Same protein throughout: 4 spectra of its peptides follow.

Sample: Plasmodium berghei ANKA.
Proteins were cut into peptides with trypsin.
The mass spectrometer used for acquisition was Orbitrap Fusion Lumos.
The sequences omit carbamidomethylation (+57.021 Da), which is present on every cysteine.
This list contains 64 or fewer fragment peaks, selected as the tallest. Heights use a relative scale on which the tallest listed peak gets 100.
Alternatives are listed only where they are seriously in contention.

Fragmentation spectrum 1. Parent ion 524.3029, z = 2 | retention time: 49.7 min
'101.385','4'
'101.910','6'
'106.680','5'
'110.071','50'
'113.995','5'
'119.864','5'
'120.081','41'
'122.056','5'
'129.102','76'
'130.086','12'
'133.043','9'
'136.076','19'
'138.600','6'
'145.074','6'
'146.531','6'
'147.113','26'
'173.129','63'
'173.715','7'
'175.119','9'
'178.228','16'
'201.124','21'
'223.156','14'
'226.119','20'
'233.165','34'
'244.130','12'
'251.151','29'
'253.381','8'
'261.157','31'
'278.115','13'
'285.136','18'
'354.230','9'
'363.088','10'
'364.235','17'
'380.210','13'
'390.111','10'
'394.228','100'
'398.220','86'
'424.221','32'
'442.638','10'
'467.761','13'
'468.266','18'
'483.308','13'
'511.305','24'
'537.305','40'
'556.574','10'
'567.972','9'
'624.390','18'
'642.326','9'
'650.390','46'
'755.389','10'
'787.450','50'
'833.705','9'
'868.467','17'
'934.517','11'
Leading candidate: LFHILYNK
Match probability: 99%
Also possible: none close
What each peak is: 147.113 (y(1)), 424.221 (y(3)), 537.305 (y(4)), 650.390 (y(5)), 934.517 (y(7)), 467.761 (y(7)++), 261.157 (b(2)), 398.220 (b(3)), 511.305 (b(4)), 624.390 (b(5)), 787.450 (b(6)), 394.228 (b(6)++), 129.102 (y(1)-H2O), 130.086 (y(1)-NH3), 244.130 (y(2)-NH3), 380.210 (b(3)-H2O), 233.165 (a(2)), 483.308 (a(4)), 223.156 (HI-CO internal), 251.151 (HI internal), 278.115 (YN internal), 285.136 (FH internal), 364.235 (HIL internal), 110.071 (imm(H)), 120.081 (imm(F)), 136.076 (imm(Y))

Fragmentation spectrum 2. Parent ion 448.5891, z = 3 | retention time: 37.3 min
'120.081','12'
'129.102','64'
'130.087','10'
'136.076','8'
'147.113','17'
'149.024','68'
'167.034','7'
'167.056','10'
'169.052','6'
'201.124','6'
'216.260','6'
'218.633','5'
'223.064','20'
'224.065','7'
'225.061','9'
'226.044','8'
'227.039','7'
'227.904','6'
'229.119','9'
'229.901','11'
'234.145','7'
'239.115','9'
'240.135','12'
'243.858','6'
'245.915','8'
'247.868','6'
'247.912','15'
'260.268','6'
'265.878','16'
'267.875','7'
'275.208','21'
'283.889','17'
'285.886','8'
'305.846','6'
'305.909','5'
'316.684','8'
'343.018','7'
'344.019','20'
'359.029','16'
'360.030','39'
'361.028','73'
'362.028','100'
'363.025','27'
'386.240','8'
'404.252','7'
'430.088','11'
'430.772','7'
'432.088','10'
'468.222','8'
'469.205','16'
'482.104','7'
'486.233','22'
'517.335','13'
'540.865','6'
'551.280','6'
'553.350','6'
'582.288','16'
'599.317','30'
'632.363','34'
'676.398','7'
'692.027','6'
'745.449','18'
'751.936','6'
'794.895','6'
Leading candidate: KNNELLDLEKK
Match probability: 99%
Also possible: none close
What each peak is: 147.113 (y(1)), 275.208 (y(2)), 404.252 (y(3)), 517.335 (y(4)), 632.363 (y(5)), 316.684 (y(5)++), 745.449 (y(6)), 486.233 (b(4)), 599.317 (b(5)), 129.102 (y(1)-H2O), 130.087 (y(1)-NH3), 386.240 (y(3)-H2O), 468.222 (b(4)-H2O), 469.205 (b(4)-NH3), 582.288 (b(5)-NH3)

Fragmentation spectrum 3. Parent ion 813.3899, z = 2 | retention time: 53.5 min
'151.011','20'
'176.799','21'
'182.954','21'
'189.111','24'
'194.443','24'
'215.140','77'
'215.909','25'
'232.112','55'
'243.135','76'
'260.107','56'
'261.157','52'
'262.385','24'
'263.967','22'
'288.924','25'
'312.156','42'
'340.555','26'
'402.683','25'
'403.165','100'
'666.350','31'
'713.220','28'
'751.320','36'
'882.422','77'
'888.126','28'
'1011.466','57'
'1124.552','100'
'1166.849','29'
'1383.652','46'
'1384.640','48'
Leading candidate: IECVLESEYEINK
Match probability: 99%
Also possible: none close
What each peak is: 261.157 (y(2)), 666.350 (y(5)), 882.422 (y(7)), 1011.466 (y(8)), 1124.552 (y(9)), 1383.652 (y(11)), 243.135 (b(2)), 403.165 (b(3)), 215.140 (a(2)), 232.112 (CV-CO internal), 260.107 (CV internal)

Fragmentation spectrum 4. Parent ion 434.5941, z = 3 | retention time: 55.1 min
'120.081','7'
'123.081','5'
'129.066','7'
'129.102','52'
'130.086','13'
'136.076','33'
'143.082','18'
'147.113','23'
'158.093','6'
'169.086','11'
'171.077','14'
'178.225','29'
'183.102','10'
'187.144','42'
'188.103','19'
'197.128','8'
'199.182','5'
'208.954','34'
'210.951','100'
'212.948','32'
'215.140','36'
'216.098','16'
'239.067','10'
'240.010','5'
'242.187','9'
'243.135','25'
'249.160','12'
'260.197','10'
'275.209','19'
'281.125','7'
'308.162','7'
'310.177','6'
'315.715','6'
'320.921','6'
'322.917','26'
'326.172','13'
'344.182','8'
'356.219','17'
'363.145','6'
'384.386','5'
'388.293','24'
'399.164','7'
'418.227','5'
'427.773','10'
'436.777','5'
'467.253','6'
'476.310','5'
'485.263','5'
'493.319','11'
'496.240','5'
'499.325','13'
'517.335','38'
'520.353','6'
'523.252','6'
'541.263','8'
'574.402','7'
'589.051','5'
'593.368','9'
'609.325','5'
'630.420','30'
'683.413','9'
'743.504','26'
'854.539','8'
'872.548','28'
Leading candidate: NTTLELLELKK
Match probability: 99%
Also possible: none close
What each peak is: 147.113 (y(1)), 275.209 (y(2)), 388.293 (y(3)), 517.335 (y(4)), 630.420 (y(5)), 315.715 (y(5)++), 743.504 (y(6)), 872.548 (y(7)), 436.777 (y(7)++), 493.319 (y(8)++), 216.098 (b(2)), 129.102 (y(1)-H2O), 130.086 (y(1)-NH3), 499.325 (y(4)-H2O), 854.539 (y(7)-H2O), 427.773 (y(7)-H2O++), 541.263 (b(5)-H2O), 188.103 (a(2)), 326.172 (TLE-H2O internal), 344.182 (TLE internal), 356.219 (LEL internal), 485.263 (ELLE internal)

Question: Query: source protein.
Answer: WD repeat-containing protein 65, putative (PBANKA_1035700, A0A509AL87).

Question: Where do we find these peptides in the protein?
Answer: LFHILYNK (548-555), IECVLESEYEINK (718-730), KNNELLDLEKK (969-979), NTTLELLELKK (1080-1090).

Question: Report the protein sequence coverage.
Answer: 3%, that is 43 of 1440 residues.